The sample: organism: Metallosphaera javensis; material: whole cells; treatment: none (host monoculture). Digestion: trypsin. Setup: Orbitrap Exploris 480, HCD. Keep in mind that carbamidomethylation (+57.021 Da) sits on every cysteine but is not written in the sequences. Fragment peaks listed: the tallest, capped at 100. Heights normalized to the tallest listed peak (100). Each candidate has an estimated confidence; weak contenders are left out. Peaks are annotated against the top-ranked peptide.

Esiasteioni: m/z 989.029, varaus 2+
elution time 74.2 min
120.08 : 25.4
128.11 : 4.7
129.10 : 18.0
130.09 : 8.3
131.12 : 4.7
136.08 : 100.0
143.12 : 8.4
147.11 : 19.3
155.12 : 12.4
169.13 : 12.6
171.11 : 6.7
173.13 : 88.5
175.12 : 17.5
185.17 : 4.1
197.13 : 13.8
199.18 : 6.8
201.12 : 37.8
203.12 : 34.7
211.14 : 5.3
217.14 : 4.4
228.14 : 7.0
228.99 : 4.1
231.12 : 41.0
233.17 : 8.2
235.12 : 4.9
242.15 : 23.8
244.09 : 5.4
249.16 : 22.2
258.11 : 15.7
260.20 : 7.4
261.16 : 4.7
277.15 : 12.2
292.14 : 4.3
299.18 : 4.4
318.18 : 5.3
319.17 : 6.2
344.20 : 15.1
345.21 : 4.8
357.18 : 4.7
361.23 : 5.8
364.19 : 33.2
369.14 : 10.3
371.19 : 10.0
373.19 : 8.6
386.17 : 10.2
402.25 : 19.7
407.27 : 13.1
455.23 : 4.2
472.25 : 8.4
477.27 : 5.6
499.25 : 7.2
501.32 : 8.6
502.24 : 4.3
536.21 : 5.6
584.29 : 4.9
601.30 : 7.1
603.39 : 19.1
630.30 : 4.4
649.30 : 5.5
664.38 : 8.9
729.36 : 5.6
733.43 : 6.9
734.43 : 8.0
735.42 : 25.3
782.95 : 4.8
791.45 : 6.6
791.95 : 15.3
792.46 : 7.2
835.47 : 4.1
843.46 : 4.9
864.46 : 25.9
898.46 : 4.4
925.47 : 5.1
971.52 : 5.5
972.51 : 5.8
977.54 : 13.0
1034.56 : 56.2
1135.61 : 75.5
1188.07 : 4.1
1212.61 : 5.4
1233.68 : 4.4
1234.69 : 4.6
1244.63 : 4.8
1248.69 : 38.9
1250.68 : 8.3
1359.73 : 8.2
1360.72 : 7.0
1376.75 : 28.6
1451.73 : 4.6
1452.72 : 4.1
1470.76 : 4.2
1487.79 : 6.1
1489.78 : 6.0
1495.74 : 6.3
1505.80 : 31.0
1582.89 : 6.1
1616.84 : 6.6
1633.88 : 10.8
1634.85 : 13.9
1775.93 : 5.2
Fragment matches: 175.12 is y1 +R | 402.25 is y4 +GGI | 501.32 is y5 +V | 664.38 is y6 +Y | 735.42 is y7 +A | 864.46 is y8 +E | 977.54 is y9 +L | 1034.56 is y10 +G | 1135.61 is y11 +T | 1248.69 is y12 +L | 1376.75 is y13 +Q | 1505.80 is y14 +E | 231.12 is b2 +VM | 344.20 is b3 +I | 472.25 is b4 +Q | 601.30 is b5 +E | 729.36 is b6 +Q | 1359.73 is y13-NH3 | 1487.79 is y14-H2O | 1616.84 is y15-NH3 | 455.23 is b4-NH3 | 203.12 is a2 | 143.12 is int GL-CO | 171.11 is int GL | 228.14 is int GGI | 242.15 is int IQ | 258.11 is int QE | 371.19 is int IQE | 373.19 is int MIQ | 386.17 is int QEQ | 499.25 is int IQEQ | 136.08 is imm Y
Sequence: VMIQEQLTGLEAYVGGIR
Match probability: 99%
Modified residues: none
Chemical formula: C87H145N23O27S
Theoretical neutral mass: 1976.0401 Da
Matched intensity: 51%
Precursor neutral mass: 1976.043 Da
Probable second peptide in the scan: SIYLVDEAPHPLLSDGFDNM(ox)EPVFLK (3+), giving 147.11 is y1 | 201.12 is b2 | 260.20 is y2 | 364.19 is b3 | 407.27 is y3 | 477.27 is b4 | 603.39 is y5